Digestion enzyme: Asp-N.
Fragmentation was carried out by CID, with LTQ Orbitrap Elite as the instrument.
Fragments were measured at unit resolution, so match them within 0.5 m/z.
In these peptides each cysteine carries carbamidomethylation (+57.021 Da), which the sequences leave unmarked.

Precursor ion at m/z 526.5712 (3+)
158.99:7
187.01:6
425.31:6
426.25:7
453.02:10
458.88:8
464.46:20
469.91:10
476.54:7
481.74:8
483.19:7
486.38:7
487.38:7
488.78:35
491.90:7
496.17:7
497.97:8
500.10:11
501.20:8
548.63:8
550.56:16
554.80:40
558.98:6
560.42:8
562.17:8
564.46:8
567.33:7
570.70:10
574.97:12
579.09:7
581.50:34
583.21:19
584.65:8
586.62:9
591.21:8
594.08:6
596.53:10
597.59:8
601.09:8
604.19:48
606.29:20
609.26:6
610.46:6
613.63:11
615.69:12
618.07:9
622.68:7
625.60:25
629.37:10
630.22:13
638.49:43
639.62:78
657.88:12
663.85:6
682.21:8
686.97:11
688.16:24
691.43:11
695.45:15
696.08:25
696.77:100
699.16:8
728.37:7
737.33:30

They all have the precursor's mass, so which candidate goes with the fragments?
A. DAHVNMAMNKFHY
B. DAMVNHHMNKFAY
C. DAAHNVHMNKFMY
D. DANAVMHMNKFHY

Choice D, DANAVMHMNKFHY. Matched b and y fragment ions: 5 for A, 4 for B, 4 for C and 8 for D.

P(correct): 99%
Annotation:
158.99,a2
187.01,b2
488.78,y7++
604.19,y9++
630.22,b11++
639.62,y10++
696.77,y11++